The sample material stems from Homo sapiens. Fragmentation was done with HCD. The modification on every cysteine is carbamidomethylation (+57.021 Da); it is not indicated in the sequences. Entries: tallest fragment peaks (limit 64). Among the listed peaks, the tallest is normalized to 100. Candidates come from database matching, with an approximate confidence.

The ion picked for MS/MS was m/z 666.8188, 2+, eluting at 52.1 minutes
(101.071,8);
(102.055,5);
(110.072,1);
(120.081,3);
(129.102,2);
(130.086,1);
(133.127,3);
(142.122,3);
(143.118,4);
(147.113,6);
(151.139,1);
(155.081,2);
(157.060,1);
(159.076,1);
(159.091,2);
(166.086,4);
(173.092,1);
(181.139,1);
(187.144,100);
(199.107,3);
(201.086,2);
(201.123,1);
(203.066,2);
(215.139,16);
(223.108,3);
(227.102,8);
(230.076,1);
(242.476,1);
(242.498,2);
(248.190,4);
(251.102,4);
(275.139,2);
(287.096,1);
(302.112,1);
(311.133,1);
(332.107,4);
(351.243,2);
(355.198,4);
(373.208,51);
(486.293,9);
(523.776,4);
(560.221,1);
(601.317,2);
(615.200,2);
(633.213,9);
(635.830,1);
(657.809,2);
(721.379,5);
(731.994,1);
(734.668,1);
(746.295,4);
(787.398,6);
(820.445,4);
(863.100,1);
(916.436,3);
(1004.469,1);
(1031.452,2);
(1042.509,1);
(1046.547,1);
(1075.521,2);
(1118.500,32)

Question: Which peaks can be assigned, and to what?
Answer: {"y(1)+ +K": 147.11, "y(3)+ +PE": 373.21, "y(4)+ +I": 486.29, "y(5)+ +D": 601.32, "y(6)+ +W": 787.40, "y(7)+ +E": 916.44, "y(9)+ +SD": 1118.50, "b(2)+ +TI": 215.14, "y(1)-H2O+": 129.10, "y(1)-NH3+": 130.09, "y(3)-H2O+": 355.20, "a(2)+": 187.14, "prec-H2O++": 657.81, "int. PE-CO": 199.11, "int. IS": 201.12, "int. SD": 203.07, "int. PE": 227.10, "int. WD": 302.11, "int. SDE": 332.11, "E immonium": 102.06, "W immonium": 159.09}

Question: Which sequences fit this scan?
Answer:
1. TISDEWDIPEK [99%]

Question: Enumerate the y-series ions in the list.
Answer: y1, y3, y4, y5, y6, y7 and y9.

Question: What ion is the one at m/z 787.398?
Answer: The identity of the m/z 787.398 peak is y(6)+: the last 6 residues (WDIPEK), charge 1+.

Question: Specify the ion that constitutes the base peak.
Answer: It is a(2)+ at m/z 187.144: the first 2 residues (TI), charge 1+, minus CO.

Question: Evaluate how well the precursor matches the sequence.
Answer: Calc. m/z 666.8195, error -1.1 ppm.